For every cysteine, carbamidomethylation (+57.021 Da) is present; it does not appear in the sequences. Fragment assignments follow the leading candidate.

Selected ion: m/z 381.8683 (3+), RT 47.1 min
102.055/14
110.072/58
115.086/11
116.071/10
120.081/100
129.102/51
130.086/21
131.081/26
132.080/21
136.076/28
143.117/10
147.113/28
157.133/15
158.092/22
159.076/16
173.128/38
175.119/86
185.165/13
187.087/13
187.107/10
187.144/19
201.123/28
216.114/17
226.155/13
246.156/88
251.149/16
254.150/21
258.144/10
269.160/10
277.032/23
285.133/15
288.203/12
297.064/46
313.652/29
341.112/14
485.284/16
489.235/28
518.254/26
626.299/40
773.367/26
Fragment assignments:
  175.119 y1 +R
  246.156 y2 +A
  489.235 y4 +QD
  626.299 y5 +H
  313.652 y5(2+)
  773.367 y6 +F
  258.144 b3 +VGT
  158.092 y1-NH3
  129.102 a2
  131.081 internal GT-CO
  159.076 internal GT
  285.133 internal FH
  110.072 immonium H
  120.081 immonium F
Sequence: VGTLFHQDAR
Assignment confidence: 0.99
Formula: C50H78N16O15; Error: -0.2 ppm; Share of listed intensity explained: 55%; Residues whose order the peaks leave open: V1-T3, Q7-D8

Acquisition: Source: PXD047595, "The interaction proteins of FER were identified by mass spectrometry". Species of origin: Arabidopsis thaliana. Peptides were produced with trypsin as the protease. The mass spectrometer used was Q Exactive Plus, with HCD as the fragmentation method.